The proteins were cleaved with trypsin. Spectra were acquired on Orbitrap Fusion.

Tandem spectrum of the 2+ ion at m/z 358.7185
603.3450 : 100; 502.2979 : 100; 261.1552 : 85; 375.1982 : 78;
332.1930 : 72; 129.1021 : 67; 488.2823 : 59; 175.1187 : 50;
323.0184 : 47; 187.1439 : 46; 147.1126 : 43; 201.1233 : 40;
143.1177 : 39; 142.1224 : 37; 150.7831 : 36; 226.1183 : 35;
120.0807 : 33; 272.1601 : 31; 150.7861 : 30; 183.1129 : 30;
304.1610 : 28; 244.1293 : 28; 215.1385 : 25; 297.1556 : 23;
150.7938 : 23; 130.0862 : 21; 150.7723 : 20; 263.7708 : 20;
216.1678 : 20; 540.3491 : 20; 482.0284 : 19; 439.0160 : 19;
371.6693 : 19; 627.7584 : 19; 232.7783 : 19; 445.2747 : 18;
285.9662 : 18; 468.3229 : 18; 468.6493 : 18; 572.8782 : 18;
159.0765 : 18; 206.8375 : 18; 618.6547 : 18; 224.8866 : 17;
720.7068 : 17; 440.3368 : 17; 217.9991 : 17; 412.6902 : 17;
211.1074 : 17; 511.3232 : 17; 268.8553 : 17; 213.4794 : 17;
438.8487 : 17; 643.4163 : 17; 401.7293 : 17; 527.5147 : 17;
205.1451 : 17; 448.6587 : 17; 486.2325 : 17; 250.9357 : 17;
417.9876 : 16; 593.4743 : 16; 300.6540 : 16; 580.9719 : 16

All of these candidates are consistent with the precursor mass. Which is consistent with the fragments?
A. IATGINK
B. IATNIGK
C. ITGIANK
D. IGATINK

C, ITGIANK. Matched b and y ions by option: 3 for A, 2 for B, 8 for C and 3 for D.

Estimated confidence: 0.99
Assignments: {"y6": 603.35, "y5": 502.30, "y2": 261.16, "y3": 332.19, "y1-H2O": 129.10, "a2": 187.14, "y1": 147.11, "b3": 272.16, "y2-NH3": 244.13, "b2": 215.14, "y1-NH3": 130.09, "y4": 445.27}